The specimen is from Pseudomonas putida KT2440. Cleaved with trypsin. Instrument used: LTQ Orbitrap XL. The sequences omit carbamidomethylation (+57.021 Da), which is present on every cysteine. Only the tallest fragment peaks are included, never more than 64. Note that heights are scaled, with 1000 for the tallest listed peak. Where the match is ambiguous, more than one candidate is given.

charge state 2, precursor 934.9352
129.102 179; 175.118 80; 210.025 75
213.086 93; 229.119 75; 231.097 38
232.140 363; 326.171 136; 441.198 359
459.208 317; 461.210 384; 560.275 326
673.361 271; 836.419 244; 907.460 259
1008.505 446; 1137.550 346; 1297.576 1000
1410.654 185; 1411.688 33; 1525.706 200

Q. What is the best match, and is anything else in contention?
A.
  ETLDICETAYIVNDGR (99%)

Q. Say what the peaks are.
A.
| m/z | ion |
|---|---|
| 175.118 | y1 |
| 213.086 | b2-H2O |
| 229.119 | internal-LD |
| 231.097 | b2 |
| 232.140 | y2 |
| 326.171 | b3-H2O |
| 441.198 | b4-H2O |
| 459.208 | b4 |
| 461.210 | y4 |
| 560.275 | y5 |
| 673.361 | y6 |
| 836.419 | y7 |
| 907.460 | y8 |
| 1008.505 | y9 |
| 1137.550 | y10 |
| 1297.576 | y11 |
| 1410.654 | y12 |
| 1525.706 | y13 |